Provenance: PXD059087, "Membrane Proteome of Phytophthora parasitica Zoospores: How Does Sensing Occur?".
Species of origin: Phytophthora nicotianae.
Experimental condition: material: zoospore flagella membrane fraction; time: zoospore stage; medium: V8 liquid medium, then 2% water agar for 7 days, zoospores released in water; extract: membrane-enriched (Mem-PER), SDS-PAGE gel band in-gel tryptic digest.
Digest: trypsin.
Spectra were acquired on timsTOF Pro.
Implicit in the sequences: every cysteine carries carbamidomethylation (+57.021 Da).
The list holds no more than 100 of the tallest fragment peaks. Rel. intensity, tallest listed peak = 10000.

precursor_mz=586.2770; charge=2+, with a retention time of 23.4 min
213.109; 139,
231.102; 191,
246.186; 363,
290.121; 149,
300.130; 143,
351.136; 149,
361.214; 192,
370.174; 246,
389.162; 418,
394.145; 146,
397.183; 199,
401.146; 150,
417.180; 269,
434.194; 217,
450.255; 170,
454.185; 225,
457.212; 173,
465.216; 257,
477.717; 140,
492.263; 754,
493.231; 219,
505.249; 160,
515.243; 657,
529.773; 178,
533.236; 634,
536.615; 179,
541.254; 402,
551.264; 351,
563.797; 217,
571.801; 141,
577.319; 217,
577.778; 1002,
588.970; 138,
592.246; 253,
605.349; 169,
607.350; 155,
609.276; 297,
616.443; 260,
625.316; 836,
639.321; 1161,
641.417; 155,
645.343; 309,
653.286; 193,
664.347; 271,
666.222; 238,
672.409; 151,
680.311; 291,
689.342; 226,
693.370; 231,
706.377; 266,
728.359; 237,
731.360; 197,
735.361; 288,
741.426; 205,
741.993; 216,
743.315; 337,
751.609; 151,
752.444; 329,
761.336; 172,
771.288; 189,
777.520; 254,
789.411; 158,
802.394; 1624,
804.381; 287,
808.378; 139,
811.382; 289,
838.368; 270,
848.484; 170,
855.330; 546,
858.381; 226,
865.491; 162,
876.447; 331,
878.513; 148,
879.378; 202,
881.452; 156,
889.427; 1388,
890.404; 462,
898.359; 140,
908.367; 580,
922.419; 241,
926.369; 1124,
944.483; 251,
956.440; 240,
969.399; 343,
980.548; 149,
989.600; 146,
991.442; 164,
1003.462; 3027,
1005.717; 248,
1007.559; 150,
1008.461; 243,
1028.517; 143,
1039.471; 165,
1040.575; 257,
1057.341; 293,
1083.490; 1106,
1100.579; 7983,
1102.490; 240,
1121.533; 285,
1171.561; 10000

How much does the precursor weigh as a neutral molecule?
Mass (neutral) 1170.539 Da, computed as (m/z − 1.00728) × 2.

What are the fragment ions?
* 246.186 = y2
* 361.214 = y3
* 639.321 = y5
* 802.394 = y6
* 889.427 = y7
* 1003.462 = y8
* 370.174 = b4
* 533.236 = b5
* 680.311 = b6
* 926.369 = b8
* 493.231 = y8-H2O(2+)
* 1083.490 = y9-NH3
* 908.367 = b8-H2O
* 577.778 = precursor-NH3(2+)
* 1171.561 = precursor
* 394.145 = internal-FMD
* 609.276 = internal-PNSYF

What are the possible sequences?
{"APNSYFMDVK": "firm"}

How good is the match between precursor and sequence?
Against the calculated m/z of 586.2762, the error is +1.3 ppm.

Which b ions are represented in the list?
b4, b5, b6 and b8.

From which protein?
40S ribosomal protein S27 (L916_05328, W2JF57), residues 25 to 34; it is shared, with other genes numbering 1.

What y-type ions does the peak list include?
y2, y3, y5, y6, y7 and y8.